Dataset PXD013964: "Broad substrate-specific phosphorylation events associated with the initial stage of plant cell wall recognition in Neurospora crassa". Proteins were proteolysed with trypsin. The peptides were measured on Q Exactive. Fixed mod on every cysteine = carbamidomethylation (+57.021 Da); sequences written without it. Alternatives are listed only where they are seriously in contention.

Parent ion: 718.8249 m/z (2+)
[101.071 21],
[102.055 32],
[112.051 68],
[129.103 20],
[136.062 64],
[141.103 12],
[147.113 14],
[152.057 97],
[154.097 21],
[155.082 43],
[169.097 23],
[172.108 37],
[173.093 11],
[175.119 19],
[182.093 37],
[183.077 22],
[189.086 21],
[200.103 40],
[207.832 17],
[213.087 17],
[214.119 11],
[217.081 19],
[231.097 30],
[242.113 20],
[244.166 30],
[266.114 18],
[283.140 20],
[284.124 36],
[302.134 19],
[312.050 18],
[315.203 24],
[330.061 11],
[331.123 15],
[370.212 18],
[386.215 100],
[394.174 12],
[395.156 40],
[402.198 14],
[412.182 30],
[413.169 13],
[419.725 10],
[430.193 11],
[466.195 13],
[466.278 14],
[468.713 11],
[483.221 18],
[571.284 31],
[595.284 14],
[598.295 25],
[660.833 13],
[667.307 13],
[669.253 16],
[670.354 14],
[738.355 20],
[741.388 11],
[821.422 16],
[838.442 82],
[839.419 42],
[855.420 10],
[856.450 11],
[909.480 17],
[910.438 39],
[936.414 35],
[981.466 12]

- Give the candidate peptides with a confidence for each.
  QATEAPAVSNGS[Phospho]PK (95%)

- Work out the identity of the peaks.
  838.442 (y9-H3PO4); 200.103 (b2); 182.093 (b2-H2O); 172.108 (a2); 284.124 (b3-NH3); 936.414 (y9); 102.055 (immonium E); 571.284 (y6-H3PO4); 412.182 (b4-H2O); 244.166 (y2); 183.077 (b2-NH3); 101.071 (a1); 129.103 (y1-H2O); 283.140 (b3-H2O); 302.134 (ATE internal); 370.212 (y4-H3PO4); 483.221 (b5-H2O); 909.480 (y10-H3PO4); 402.198 (a4); 670.354 (y7-H3PO4); 147.113 (y1); 413.169 (b4-NH3); 430.193 (b4); 741.388 (y8-H3PO4); 468.713 (y9^2); 419.725 (y9-H3PO4^2); 855.420 (b9)

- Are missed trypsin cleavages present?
  There are none.

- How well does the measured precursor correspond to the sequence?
  The calculated value is m/z 718.8245, and the resulting error is +0.6 ppm.

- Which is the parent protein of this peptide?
  Terpene cyclase/mutase family member (NCU01119, Q1K768), residues 6 to 19.

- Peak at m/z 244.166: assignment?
  m/z 244.166 represents y2, namely the last 2 residues (PK), charge 1+.